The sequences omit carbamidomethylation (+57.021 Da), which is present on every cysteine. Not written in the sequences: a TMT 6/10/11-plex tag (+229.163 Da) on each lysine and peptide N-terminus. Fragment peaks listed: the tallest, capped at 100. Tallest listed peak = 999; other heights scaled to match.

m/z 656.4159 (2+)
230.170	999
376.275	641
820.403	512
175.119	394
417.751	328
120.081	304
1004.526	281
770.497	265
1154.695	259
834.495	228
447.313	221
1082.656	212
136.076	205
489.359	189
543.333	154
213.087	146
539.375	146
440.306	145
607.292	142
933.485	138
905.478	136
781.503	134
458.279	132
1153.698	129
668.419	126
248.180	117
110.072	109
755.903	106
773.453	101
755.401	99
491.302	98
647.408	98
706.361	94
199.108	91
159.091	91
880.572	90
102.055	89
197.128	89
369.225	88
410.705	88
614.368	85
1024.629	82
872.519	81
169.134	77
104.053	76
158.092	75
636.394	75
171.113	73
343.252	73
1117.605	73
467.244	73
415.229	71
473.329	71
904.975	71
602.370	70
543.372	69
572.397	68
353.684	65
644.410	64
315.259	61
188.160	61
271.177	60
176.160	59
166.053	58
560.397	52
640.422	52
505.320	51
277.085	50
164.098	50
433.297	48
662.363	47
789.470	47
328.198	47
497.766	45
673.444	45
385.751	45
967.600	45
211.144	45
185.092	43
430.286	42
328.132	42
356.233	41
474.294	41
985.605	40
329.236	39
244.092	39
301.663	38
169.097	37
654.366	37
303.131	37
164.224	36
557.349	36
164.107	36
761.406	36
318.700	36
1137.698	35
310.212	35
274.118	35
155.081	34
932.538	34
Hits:
1) PLVEIVSGLR | 0.99
Mods: only the fixed ones
Theoretical neutral mass: 1310.8125 Da
Matched intensity: 26%
Measured neutral mass: 1310.817 Da
Peak identities:
175.119  y1
644.410  y6
773.453  y7
872.519  y8
985.605  y9
440.306  b2
539.375  b3
668.419  b4
781.503  b5
880.572  b6
967.600  b7
1024.629  b8
158.092  y1-NH3
271.177  y2-NH3
328.198  y3-NH3
415.229  y4-NH3
640.422  a4
647.408  parent-H2O++
102.055  immonium E
230.170  whole tag

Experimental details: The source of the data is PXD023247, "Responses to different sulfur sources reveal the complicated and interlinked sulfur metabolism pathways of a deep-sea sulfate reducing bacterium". The sample was obtained from Oceanidesulfovibrio marinus. Conditions of this sample: run type: fraction series; strain: CS1; material: cells. Proteolytic enzyme: trypsin. Instrument = Q Exactive Plus; fragmentation = HCD.